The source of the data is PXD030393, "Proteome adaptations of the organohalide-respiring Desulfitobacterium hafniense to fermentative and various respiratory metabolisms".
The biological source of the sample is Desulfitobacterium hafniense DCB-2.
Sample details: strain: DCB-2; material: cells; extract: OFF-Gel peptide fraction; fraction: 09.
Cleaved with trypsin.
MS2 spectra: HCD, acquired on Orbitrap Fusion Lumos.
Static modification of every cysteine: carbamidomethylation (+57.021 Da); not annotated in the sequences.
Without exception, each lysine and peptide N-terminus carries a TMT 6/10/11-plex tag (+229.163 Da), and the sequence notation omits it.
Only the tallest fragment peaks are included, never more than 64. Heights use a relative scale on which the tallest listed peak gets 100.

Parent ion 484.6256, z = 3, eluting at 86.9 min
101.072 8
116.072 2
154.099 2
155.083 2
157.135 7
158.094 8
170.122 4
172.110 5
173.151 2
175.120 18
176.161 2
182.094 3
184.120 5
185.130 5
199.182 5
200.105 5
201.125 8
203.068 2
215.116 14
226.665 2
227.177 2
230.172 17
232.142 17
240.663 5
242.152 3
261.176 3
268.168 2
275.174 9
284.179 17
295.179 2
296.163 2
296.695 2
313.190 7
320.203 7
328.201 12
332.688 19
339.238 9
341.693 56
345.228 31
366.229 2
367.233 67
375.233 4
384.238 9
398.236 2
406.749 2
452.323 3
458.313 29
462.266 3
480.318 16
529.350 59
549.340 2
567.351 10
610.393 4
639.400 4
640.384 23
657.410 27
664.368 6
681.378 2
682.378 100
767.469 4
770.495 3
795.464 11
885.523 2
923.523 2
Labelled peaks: 682.38 = b4, 367.23 = b1, 529.35 = y5, 341.69 = b4^2, 345.23 = y3, 458.31 = y4, 657.41 = y6, 640.38 = y6-17, 332.69 = b4-18^2, 175.12 = y1, 232.14 = y2, 230.17 = whole tag, 284.18 = b3^2, 480.32 = b2, 215.12 = y2-17, 328.20 = y3-17, 795.46 = b5, 567.35 = b3, 275.17 = b3-18^2, 339.24 = a1, 201.13 = internal-LS, 101.07 = imm(Q), 158.09 = y1-17, 313.19 = internal-IQA, 157.14 = internal-AI-28, 664.37 = b4-18, 185.13 = internal-AI, 199.18 = internal-II-28, 240.66 = b2^2, 200.11 = internal-QA, 172.11 = internal-QA-28, 184.12 = b1^2, 767.47 = a5, 462.27 = b6^2, 770.50 = y7, 242.15 = internal-IQ, 452.32 = a2, 923.52 = b6, 398.24 = b5^2, 549.34 = b3-18, 203.07 = internal-SD, 885.52 = y8, 227.18 = internal-II
Plausible peptides:
  HLSDIQAIIGR - 99%
Modified residues: only the fixed ones; Chemical formula: C61[13C]4H111N18[15N]O18; Calculated mass: 1450.8459 Da; Precursor error: +6.2 ppm; Matched intensity: 91%; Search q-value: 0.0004; Source protein: Pyridinium-3,5-bisthiocarboxylic acid mononucleotide nickel insertion protein (larC, B8G2K7); Protein positions: 72-82; Precursor neutral mass: 1450.855 Da; Order not fixed by the main ion series: none